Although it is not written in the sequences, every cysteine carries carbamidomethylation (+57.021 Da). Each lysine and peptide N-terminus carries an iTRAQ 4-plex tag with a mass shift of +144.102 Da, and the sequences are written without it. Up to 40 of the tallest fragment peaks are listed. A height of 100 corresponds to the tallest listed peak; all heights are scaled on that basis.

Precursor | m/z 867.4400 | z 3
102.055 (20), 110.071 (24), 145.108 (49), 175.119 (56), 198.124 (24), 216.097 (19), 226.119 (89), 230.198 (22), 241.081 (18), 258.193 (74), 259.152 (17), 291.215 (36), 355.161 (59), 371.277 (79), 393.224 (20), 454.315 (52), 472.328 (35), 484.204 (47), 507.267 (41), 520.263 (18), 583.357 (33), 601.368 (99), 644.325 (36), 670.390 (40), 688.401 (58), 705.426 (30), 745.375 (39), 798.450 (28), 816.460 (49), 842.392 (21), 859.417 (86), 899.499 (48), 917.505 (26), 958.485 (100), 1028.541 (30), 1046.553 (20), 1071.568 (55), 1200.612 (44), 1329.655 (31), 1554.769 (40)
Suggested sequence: LITESQTEPQEEIVNTHNAFR - 99%
Chemical formula: C109[13C]3H178N31[15N]O39
Bonds covered: 18 of 20
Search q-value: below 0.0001
Protein: Cysteine-rich secretory protein 4 (Crisp4, E9PVG4)
Position in protein: 76-96
Precursor neutral mass: 2599.298 Da
Residues whose order the peaks leave open: P9-Q10, A19-F20
Explained peaks:
m/z 102.055: Imm-E
m/z 110.071: Imm-H
m/z 145.108: intact tag
m/z 175.119: y1
m/z 198.124: internal PQ-CO
m/z 216.097: internal SQ
m/z 226.119: internal PQ
m/z 230.198: a1
m/z 258.193: b1
m/z 355.161: internal EPQ
m/z 371.277: b2
m/z 393.224: y3
m/z 454.315: b3-H2O
m/z 472.328: b3
m/z 484.204: internal EPQE
m/z 507.267: y4
m/z 583.357: b4-H2O
m/z 601.368: b4
m/z 644.325: y5
m/z 670.390: b5-H2O
m/z 688.401: b5
m/z 745.375: y6
m/z 798.450: b6-H2O
m/z 816.460: b6
m/z 859.417: y7
m/z 899.499: b7-H2O
m/z 917.505: b7
m/z 958.485: y8
m/z 1028.541: b8-H2O
m/z 1046.553: b8
m/z 1071.568: y9
m/z 1200.612: y10
m/z 1329.655: y11
m/z 1554.769: y13

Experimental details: The sample analysed here came from Mus musculus. Conditions of this sample: material: sperm; itraq mix: Cmtm4 knockout and wild type. The peptides result from digestion with trypsin. The mass spectrometer used for acquisition was Q Exactive.